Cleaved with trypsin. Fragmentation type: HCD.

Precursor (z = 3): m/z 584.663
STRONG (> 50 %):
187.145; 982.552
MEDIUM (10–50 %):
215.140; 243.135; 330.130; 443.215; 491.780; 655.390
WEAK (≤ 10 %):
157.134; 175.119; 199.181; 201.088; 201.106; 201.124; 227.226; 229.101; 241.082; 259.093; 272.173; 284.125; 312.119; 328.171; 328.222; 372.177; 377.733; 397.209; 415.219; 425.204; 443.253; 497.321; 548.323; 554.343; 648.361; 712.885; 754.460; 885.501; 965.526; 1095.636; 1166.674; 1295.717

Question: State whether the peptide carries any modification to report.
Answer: Modifications to report: none.

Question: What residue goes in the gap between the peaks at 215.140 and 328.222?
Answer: Between the peaks lies a gap of 113.082, matching leucine or isoleucine (L/I), for which the residue mass is 113.084.

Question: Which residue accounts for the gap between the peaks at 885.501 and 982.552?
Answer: A residue mass of 97.053, that of proline (P), matches the observed gap of 97.051.

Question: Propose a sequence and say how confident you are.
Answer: TIIEEAIPMVTGPKPR
Probability: 99%
Not ruled out: n/a

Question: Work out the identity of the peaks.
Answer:
175.119	y1
187.145	a2
201.088	internal EA
201.106	internal PM-CO
201.124	internal VT
215.140	b2
229.101	internal PM
241.082	internal EE-H2O
243.135	internal IE
259.093	internal EE
272.173	y2
312.119	internal EEA-H2O
328.171	internal PMV
328.222	b3
330.130	internal EEA
372.177	internal IEE
377.733	y7++
443.215	internal IEEA
443.253	y8++
491.780	y9++
497.321	y4
548.323	y10++
554.343	y5
648.361	y12++
655.390	y6
712.885	y13++
754.460	y7
885.501	y8
965.526	y9-NH3
982.552	y9
1095.636	y10
1166.674	y11
1295.717	y12

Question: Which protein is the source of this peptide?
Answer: Vitellogenin 6 precursor (vtg6, A0A8M1NG90), residues 757 to 772 (shared; other genes: 1).